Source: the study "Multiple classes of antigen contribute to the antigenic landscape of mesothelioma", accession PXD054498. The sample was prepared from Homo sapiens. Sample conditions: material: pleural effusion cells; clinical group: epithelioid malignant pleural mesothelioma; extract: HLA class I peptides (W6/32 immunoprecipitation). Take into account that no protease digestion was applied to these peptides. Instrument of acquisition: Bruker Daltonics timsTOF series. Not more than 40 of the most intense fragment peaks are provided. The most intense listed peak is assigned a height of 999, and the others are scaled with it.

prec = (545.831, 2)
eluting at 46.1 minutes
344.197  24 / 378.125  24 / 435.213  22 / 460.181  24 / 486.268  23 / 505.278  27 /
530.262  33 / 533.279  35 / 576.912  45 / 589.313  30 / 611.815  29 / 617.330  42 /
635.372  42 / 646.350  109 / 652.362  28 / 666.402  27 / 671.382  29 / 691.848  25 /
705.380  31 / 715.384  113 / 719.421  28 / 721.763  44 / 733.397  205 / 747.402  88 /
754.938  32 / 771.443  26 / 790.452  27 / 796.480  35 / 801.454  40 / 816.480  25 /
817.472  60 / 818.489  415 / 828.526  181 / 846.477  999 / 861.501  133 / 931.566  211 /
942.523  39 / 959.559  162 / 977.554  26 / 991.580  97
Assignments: {"a(4)": 505.278, "b(4)": 533.279, "b(6)-H2O": 715.384, "b(6)": 733.397, "a(7)": 818.489, "y(7)": 828.526, "b(7)": 846.477, "a(8)": 931.566, "b(8)-NH3": 942.523, "b(8)": 959.559, "y(8)": 991.580}
Peptide: VYNRLSLLL
Conf.: high, 99%
Molecular formula: C51H87N13O13
Calculated monoisotopic mass: 1089.6546 Da
Matched intensity: 68%
Bond coverage: 6 of 8
From protein: Autophagy-related protein 13 (ATG13, O75143)
Protein positions: 117-125
Taxon: Homo sapiens
Precursor neutral mass: 1089.647 Da
Stretches of unproven order: N3-R4, L5-S6